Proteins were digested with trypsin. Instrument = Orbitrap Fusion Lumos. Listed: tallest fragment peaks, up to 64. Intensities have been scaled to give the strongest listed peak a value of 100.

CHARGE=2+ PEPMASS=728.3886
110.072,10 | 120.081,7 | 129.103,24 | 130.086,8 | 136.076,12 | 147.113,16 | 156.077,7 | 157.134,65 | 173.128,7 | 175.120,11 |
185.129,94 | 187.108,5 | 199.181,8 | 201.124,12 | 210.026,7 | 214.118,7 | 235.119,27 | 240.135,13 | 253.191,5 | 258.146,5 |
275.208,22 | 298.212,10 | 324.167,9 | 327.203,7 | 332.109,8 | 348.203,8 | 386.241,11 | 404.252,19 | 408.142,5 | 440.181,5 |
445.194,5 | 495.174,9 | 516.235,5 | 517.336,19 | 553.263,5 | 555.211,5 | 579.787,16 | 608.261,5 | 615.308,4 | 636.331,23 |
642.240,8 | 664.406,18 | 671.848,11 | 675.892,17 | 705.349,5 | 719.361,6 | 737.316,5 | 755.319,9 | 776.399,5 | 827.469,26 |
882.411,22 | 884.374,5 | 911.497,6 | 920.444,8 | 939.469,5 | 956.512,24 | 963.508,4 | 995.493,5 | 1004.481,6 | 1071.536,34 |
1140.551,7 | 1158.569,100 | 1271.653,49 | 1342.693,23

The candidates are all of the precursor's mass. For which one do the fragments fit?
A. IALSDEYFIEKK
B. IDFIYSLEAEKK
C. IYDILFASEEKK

(A)
Matched ions (b and y): 16 for A, 5 for B and 5 for C.

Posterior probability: 99%
Fragment ions:
y9 1158.569
b2 185.129
a2 157.134
y10 1271.653
y8 1071.536
y6 827.469
y1-H2O 129.103
y7 956.512
y10^2+ 636.331
y11 1342.693
y2 275.208
y3 404.252
y4 517.336
y5 664.406
y1 147.113
y9^2+ 579.787
int(EK-H2O) 240.135
Y immonium 136.076
int(LS) 201.124
y3-H2O 386.241
y11^2+ 671.848
b3 298.212
int(SDEY) 495.174
y1-NH3 130.086
int(SDE) 332.109
int(LS-CO) 173.128
F immonium 120.081
y9-H2O 1140.551
int(DEYF) 555.211
int(EYFI) 553.263
int(EYF) 440.181
int(EK) 258.146
int(LSDE) 445.194
int(DEY) 408.142